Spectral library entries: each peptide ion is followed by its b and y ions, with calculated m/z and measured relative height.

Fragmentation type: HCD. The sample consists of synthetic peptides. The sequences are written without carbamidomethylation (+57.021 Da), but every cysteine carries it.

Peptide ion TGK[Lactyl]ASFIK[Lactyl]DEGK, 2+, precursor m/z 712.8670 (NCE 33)
147.113 143 y1
159.076 90 b2
204.134 139 y2
333.177 139 y3
359.193 989 b3
430.230 110 b4
448.204 341 y4
648.320 533 y5
664.330 40 b6
761.404 288 y6
908.472 277 y7
995.504 871 y8
1066.542 999 y9
1266.658 47 y10
1323.679 30 y11

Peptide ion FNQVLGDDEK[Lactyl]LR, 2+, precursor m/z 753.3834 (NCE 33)
175.119 273 y1
262.119 230 b2
288.203 50 y2
390.177 398 b3
488.319 53 y3
489.246 85 b4
617.362 140 y4
732.389 196 y5
847.416 90 y6
904.437 854 y7
1017.521 999 y8
1116.589 360 y9
1244.648 67 y10

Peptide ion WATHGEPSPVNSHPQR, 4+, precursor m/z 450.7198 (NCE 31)
175.119 390 y1
200.619 55 y3^2+
248.619 21 b4^2+
258.124 27 b2
269.148 84 y4^2+
303.178 224 y2
312.167 148 y8^3+
312.664 43 y5^2+
341.651 40 b6^2+
369.686 106 y6^2+
373.528 253 y10^3+
390.177 83 b7^2+
400.230 999 y3
419.220 60 y7^2+
467.550 4 b13^3+
467.746 760 y8^2+
481.236 214 y13^3+
511.262 328 y9^2+
514.918 98 y14^3+
531.754 25 b10^2+
537.289 198 y4
538.597 241 y15^3+
559.789 670 y10^2+
624.310 261 y11^2+
624.321 261 y5
632.291 10 b12^2+
652.821 71 y12^2+
682.294 147 b6
721.350 79 y13^2+
738.364 366 y6
749.347 25 b14^2+
837.433 111 y7
866.379 14 b8
934.485 89 y8
1021.517 17 y9
1304.634 10 y12

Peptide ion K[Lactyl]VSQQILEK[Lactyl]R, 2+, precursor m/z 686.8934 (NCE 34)
175.119 248 y1
300.192 138 b2
375.235 177 y2
387.224 82 b3
504.278 129 y3
617.362 204 y4
643.341 40 b5
730.446 160 y5
858.504 182 y6
986.563 157 y7
1073.595 999 y8